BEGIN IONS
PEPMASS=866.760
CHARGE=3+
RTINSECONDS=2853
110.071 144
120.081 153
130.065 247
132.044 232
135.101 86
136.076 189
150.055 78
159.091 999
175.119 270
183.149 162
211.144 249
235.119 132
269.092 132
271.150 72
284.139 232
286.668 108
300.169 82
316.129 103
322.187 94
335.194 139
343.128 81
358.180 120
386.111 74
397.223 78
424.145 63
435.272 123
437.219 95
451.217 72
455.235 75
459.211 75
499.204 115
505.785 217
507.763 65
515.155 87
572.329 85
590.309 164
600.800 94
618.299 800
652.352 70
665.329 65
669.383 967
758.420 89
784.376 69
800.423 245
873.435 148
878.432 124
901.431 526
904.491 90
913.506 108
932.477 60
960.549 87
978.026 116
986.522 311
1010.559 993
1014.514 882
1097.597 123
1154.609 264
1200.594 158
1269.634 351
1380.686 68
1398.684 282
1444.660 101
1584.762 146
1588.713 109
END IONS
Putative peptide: RNPSYPWLWEDGSPLMPHLFR
Conf.: 99%
Chemical formula: C122H172N32O30S; Calculated monoisotopic mass: 2597.2638 Da; Cleavages seen: 18 of 20; Protein match: Oxidized low-density lipoprotein receptor 1 (OLR1, P78380); Position in protein: 209-229; Organism: Homo sapiens; Measured neutral mass: 2597.258 Da; Residues whose order the peaks leave open: R1-N2, P3-S4
Labelled peaks: 110.071 imm. H, 120.081 imm. F, 136.076 imm. Y, 159.091 imm. W, 175.119 y1+, 183.149 internal PL-CO, 211.144 internal PL, 235.119 internal PH, 271.150 b2+, 284.139 internal PW, 286.668 y4++, 300.169 internal WL, 316.129 internal WE, 322.187 y2+, 335.194 y5++, 358.180 b6++, 397.223 internal PWL, 435.272 y3+, 451.217 b7++, 455.235 b4+, 505.785 y8++, 507.763 b8++, 572.329 y4+, 600.800 b9++, 618.299 b5+, 652.352 y5-NH3+, 669.383 y5+, 784.376 y13-NH3++, 800.423 y6+, 873.435 a7+, 901.431 b7+, 913.506 y7+, 986.522 a8+, 1010.559 y8+, 1014.514 b8+, 1097.597 y9+, 1154.609 y10+, 1200.594 b9+, 1269.634 y11+, 1398.684 y12+, 1444.660 b11+, 1584.762 y13+, 1588.713 b13+

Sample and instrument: The sample comes from Homo sapiens. Fragmentation = HCD.